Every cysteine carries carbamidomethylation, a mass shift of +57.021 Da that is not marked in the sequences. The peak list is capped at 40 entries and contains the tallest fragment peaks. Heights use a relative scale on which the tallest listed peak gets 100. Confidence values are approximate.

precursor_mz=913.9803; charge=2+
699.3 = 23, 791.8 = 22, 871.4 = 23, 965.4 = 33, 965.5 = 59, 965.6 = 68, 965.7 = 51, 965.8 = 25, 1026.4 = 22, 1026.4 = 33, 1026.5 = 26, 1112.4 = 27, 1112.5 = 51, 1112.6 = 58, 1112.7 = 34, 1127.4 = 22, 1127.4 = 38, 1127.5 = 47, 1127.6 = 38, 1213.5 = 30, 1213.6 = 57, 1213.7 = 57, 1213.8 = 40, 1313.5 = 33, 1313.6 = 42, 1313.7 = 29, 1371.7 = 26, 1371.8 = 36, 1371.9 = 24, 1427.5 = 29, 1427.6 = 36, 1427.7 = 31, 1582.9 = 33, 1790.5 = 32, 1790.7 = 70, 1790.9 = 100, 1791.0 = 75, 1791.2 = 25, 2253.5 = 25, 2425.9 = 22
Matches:
1) ILNDGTTFTDLQVVYK: good
Monoisotopic mass: 1825.9462 Da; Intensity explained: 16%; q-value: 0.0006; Protein: Asparagine--tRNA ligase (asnS, Q6MUF2); Measured neutral mass: 1825.946 Da; Order taken from the database: I1-D4, G5-T6, T9-K16
Ions assigned: 965.6 (y8); 1112.6 (y9); 1213.7 (y10); 1371.8 (y12); 791.8 (y14-H2O++)

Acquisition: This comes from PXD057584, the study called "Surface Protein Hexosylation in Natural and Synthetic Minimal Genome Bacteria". The study's record names Mycoplasmoides genitalium G37 and Mycoplasma mycoides subsp. capri str. GM12. Experimental condition: strain: JCVI-Syn3A; material: membrane-enriched cell fraction; genotype: synthetic minimal genome; medium: SP4 medium with 3 mg/mL maltose; time: stationary phase; extract: trypsin/Lys-C digest, C18 cleanup. Proteolysis was carried out with trypsin. The peptides were measured on LTQ Orbitrap Velos Pro. Low-resolution MS/MS; allow 0.5 m/z on fragment masses.